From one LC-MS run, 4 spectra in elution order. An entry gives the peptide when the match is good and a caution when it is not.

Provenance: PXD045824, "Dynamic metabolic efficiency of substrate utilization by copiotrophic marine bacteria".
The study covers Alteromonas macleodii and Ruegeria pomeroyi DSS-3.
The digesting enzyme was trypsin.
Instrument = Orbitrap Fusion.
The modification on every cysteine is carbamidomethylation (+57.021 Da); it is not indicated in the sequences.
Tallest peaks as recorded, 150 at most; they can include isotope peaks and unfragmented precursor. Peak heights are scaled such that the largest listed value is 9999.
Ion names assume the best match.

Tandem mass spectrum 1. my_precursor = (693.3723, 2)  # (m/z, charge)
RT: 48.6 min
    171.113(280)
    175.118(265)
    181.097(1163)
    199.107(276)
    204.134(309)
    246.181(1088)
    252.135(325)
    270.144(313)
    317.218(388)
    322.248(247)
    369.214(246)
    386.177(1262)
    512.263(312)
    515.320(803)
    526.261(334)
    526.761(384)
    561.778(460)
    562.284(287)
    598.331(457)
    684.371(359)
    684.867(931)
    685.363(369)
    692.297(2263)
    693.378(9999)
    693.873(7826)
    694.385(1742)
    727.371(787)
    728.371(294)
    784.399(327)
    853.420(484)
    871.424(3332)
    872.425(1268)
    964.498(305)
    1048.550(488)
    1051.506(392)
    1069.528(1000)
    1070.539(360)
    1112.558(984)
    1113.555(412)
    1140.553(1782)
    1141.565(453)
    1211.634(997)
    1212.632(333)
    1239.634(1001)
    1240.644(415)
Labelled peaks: -
Top hit: unidentified
Observed mass: 1384.730 Da

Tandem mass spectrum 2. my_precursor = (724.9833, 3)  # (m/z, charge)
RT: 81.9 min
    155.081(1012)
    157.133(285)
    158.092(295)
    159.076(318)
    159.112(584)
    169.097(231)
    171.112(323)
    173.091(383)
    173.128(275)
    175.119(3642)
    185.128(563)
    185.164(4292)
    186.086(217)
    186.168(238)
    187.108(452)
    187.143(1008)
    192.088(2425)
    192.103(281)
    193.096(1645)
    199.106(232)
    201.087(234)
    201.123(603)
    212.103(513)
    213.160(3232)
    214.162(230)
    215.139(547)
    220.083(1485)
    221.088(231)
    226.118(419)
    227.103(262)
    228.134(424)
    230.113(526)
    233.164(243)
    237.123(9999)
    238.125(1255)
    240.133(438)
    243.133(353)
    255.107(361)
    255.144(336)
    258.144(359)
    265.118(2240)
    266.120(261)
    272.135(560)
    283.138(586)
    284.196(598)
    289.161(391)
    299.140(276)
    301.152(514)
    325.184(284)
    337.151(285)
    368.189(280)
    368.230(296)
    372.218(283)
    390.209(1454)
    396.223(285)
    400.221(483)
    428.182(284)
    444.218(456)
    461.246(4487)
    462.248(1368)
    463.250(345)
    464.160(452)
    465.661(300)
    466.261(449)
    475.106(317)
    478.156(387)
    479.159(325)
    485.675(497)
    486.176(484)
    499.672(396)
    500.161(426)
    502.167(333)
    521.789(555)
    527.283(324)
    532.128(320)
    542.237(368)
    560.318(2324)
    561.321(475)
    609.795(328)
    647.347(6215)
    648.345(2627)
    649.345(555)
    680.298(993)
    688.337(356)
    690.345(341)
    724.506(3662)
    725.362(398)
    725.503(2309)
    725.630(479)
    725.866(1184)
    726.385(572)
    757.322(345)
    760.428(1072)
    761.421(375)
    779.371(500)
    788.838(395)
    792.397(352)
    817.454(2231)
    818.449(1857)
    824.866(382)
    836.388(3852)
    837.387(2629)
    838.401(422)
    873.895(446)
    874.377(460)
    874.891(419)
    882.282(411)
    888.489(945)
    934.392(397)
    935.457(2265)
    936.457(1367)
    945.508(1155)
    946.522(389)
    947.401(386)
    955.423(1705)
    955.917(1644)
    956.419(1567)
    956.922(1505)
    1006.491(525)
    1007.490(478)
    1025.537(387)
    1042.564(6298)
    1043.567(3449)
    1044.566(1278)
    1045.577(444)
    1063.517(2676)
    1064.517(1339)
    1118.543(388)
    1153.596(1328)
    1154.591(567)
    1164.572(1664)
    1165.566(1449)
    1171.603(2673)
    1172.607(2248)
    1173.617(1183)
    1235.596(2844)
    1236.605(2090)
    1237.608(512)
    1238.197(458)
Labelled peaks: -
Top hit: unassigned
Observed mass: 2171.928 Da
Several fragments fit a peptide of similar m/z: VIATGAVGVNFEDR [z=2] - 175.12: y1, 213.16: b2, 284.20: b3, 680.30: y5, 779.37: y6, 836.39: y7, 935.46: y8, 1006.49: y9, 1063.52: y10, 1164.57: y11, 1235.60: y12

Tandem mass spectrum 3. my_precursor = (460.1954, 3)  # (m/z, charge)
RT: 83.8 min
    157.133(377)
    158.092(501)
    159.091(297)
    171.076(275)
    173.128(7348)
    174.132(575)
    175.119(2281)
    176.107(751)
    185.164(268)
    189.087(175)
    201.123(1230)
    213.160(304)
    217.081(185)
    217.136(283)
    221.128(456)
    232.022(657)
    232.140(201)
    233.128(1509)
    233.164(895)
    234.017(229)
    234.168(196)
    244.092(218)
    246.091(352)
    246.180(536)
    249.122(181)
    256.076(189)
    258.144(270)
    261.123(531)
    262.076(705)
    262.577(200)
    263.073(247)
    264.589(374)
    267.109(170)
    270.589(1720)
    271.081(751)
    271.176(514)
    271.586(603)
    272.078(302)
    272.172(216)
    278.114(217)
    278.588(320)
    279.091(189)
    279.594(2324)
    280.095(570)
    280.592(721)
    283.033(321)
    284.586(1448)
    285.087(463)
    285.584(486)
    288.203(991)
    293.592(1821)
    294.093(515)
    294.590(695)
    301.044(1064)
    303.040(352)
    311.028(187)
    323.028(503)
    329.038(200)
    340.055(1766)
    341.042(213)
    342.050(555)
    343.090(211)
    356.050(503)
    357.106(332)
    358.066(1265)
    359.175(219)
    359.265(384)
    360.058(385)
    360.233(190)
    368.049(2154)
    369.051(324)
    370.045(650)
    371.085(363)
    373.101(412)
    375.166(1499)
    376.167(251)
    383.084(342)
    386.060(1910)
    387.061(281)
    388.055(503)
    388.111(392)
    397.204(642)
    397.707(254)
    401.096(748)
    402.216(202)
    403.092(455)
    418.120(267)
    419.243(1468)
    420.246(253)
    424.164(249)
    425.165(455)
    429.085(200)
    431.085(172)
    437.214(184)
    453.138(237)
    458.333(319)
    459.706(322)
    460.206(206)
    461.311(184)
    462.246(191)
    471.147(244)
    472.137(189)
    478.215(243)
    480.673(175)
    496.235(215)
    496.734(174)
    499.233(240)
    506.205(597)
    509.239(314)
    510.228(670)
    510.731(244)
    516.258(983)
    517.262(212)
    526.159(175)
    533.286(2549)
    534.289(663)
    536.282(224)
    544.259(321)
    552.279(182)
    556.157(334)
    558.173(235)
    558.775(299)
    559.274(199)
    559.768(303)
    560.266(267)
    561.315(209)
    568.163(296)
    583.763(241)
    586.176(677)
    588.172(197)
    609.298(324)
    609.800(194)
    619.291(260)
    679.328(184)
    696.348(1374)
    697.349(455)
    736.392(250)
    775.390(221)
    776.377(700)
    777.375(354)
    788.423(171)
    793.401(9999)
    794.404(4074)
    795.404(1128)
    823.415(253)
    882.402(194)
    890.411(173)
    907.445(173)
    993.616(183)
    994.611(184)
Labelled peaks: -
Top hit: no peptide assigned
Observed mass: 1377.564 Da

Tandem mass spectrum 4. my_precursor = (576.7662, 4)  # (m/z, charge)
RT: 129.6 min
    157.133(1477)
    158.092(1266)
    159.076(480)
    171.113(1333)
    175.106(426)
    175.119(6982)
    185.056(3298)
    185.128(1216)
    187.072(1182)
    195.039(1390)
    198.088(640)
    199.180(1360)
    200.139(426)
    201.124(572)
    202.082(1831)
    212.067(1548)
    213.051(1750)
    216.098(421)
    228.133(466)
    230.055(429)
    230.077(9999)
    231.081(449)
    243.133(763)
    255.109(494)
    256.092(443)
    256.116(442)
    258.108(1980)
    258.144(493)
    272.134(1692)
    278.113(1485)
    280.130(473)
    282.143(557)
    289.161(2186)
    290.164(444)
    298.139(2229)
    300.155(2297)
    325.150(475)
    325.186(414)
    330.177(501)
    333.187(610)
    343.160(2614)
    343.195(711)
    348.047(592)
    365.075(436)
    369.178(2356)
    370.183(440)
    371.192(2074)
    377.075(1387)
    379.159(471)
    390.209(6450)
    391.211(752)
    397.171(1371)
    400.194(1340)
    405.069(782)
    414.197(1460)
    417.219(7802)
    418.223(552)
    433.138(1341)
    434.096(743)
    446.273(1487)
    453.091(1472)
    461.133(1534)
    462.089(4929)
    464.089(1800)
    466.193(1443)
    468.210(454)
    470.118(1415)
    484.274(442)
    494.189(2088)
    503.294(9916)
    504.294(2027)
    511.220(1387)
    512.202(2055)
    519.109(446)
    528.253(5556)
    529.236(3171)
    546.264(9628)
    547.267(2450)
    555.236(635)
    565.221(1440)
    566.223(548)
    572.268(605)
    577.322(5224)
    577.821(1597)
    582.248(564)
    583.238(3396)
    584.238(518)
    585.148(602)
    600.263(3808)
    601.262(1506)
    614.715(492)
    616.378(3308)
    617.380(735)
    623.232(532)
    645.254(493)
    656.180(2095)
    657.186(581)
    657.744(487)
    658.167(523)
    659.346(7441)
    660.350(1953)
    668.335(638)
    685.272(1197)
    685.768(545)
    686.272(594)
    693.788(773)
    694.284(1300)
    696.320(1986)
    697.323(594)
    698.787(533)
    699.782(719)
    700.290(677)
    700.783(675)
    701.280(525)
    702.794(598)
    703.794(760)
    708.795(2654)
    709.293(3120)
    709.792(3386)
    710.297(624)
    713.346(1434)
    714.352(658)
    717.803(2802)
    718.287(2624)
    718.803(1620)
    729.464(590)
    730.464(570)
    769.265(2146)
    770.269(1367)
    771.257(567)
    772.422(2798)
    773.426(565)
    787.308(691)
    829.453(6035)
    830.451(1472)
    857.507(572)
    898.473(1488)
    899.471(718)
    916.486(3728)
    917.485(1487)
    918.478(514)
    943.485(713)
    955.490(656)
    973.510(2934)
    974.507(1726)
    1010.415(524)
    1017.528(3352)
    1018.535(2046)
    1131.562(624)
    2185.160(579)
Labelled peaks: -
Top hit: none found
Observed mass: 2303.036 Da